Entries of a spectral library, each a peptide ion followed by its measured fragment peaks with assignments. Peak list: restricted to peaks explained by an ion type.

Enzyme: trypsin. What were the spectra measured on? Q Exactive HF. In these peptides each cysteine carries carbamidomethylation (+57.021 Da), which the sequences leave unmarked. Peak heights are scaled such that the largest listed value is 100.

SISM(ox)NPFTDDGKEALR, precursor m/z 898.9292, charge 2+
173.128 23 a2
175.118 44 y1
201.123 19 b2
235.074 17 internal SM(ox)
349.117 14 internal SM(ox)N
624.813 30 y11++
673.397 28 y6
681.837 6 y12++
788.422 19 y7
798.869 43 y14++
866.924 46 p-CH4SO++
890.407 12 p-NH3++
903.449 11 y8
1004.499 21 y9
1248.617 100 y11
1362.672 20 y12
How sure: high